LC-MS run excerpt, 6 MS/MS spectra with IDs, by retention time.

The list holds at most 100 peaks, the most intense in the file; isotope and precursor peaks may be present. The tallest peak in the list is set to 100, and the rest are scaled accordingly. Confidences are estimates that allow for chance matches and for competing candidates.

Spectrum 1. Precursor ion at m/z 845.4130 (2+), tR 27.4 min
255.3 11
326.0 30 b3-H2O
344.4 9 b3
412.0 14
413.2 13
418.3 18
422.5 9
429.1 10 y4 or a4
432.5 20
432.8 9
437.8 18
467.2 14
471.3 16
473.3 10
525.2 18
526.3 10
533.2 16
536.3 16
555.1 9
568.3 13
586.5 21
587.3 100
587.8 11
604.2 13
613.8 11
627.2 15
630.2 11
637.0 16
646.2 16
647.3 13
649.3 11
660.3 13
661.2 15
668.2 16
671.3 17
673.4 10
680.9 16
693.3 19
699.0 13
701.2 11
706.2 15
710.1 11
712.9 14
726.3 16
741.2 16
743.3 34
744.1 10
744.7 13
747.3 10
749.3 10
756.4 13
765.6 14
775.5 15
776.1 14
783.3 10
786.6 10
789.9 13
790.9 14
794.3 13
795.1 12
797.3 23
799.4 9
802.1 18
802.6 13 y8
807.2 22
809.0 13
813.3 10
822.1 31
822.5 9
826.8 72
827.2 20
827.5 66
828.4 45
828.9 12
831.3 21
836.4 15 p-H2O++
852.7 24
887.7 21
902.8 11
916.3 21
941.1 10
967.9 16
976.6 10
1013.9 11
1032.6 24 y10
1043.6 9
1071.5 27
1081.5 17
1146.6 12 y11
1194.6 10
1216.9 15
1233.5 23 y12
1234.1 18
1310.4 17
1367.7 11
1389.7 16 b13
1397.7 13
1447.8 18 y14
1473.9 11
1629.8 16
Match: LETISNETGDSNKPGK
P(correct): 90%
Calculated mass: 1688.8217 Da
Precursor error: -6.1 ppm
Intensity explained: 10%

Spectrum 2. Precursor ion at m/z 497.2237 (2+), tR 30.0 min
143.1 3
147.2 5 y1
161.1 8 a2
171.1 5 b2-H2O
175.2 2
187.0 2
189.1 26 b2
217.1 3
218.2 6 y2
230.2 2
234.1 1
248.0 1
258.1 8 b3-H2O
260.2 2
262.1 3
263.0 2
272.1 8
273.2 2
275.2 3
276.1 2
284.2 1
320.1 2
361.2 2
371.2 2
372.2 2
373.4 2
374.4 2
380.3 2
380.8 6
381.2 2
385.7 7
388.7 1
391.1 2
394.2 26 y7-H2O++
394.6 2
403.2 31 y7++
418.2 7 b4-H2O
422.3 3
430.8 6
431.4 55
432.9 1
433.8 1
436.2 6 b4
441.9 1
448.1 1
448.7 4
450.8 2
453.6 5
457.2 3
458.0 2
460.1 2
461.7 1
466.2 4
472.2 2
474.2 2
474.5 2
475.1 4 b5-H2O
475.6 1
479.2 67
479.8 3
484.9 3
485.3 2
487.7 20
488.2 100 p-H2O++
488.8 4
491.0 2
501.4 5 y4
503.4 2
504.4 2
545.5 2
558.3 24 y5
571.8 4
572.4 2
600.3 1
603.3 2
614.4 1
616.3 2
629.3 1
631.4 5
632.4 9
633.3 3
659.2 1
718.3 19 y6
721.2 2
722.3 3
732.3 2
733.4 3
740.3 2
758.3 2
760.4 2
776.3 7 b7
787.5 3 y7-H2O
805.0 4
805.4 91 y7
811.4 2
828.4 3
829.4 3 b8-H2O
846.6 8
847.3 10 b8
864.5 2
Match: STSC(cam)GPWAK
P(correct): 99%
Calculated mass: 992.4386 Da
Precursor error: -5.8 ppm
Intensity explained: 54%

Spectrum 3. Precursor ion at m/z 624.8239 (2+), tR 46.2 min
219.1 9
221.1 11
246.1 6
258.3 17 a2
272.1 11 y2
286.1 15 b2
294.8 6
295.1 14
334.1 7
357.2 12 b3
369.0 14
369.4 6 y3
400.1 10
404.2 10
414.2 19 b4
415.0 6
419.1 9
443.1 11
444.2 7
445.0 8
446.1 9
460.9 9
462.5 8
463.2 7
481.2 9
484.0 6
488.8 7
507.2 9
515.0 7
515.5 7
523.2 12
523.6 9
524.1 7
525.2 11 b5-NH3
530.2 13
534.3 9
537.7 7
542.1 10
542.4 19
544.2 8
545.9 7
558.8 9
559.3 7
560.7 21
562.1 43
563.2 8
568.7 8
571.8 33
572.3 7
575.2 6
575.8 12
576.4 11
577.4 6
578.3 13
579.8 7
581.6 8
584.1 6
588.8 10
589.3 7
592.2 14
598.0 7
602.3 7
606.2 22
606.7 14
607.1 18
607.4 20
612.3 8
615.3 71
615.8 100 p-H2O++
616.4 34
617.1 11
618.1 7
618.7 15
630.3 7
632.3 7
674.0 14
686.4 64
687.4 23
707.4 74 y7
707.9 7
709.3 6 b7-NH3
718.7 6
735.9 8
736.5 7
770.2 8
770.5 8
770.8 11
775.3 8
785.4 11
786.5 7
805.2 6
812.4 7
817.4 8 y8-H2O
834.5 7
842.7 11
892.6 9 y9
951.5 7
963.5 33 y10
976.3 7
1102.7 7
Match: WVAGQPSPGPPR
P(correct): 99%
Calculated mass: 1247.6411 Da
Precursor error: -6.3 ppm
Intensity explained: 24%

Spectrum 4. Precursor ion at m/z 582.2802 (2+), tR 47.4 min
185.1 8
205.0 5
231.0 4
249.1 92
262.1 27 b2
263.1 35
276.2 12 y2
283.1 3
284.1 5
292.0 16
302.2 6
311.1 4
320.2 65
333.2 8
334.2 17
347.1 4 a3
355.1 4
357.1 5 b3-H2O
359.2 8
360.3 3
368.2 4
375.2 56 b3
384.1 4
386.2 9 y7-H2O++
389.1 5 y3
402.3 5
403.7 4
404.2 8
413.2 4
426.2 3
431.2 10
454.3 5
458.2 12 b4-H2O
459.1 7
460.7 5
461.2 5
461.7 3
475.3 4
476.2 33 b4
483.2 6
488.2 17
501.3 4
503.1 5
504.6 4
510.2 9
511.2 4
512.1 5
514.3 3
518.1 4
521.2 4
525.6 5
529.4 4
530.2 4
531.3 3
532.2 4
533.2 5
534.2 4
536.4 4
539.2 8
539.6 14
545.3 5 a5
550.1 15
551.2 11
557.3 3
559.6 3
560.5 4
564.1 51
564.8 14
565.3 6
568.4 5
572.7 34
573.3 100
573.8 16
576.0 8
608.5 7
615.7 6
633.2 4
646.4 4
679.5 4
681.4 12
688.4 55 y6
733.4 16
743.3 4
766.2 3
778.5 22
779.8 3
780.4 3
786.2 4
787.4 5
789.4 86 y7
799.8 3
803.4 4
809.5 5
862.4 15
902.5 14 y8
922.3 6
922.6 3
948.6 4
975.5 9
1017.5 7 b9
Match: M(ox)NITPSDLEK
P(correct): 99%
Calculated mass: 1162.5540 Da
Precursor error: -7.0 ppm
Intensity explained: 27%

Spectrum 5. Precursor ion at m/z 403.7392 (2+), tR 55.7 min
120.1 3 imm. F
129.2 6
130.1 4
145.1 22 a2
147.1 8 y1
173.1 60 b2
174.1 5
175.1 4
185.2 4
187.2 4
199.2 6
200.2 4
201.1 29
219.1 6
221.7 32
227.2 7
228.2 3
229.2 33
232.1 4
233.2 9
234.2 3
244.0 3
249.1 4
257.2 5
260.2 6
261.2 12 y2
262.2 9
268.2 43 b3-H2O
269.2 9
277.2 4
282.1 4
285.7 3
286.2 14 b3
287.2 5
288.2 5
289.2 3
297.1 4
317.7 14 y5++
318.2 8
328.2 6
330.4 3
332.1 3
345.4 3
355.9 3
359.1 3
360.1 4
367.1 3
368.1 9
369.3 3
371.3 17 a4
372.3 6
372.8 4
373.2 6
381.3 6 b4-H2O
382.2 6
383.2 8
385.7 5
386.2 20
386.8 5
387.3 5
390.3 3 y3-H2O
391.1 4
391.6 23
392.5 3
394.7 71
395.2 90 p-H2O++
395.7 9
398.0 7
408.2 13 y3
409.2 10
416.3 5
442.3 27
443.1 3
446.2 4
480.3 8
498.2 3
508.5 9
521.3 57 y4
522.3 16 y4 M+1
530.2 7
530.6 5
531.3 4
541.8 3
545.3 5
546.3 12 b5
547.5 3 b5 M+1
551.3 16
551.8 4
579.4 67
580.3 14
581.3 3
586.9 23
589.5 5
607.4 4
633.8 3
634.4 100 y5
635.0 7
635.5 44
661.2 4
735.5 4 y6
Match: ATLLFNK
P(correct): 99%
Calculated mass: 805.4698 Da
Precursor error: -7.4 ppm
Intensity explained: 40%

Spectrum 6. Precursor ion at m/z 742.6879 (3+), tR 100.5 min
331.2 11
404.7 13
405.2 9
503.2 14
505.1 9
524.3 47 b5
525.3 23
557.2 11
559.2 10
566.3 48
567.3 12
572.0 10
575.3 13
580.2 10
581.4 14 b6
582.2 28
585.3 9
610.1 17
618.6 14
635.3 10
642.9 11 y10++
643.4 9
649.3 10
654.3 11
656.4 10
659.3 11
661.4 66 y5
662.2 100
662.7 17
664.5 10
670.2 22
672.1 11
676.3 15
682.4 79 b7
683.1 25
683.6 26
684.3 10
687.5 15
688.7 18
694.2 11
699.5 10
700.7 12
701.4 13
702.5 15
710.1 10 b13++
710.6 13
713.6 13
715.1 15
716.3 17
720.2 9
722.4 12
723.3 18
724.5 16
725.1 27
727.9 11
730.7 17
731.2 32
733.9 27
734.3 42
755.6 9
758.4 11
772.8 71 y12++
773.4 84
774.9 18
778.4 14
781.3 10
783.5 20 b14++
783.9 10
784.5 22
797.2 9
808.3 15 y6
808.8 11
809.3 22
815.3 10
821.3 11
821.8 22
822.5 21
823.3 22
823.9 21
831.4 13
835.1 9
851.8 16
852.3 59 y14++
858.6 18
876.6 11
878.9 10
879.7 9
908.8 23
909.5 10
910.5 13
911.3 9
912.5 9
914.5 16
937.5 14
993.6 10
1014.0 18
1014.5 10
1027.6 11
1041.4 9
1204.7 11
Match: AEPLLGTPYTC(cam)SQFPNFQR
P(correct): 90%
Calculated mass: 2225.0575 Da
Precursor error: -7.0 ppm
Intensity explained: 21%

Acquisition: Taxon: Prymnesium parvum. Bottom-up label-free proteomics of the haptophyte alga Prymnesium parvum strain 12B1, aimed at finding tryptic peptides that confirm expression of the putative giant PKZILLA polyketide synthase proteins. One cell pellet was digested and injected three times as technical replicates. Experimental condition: strain: 12B1; material: lyophilized cell pellet; extract: tryptic peptides (urea/SDS lysate). The proteins underwent trypsin digestion. Instrument: Orbitrap Fusion (fragmentation by CID). The fragment scans are low resolution (about ±0.5 m/z).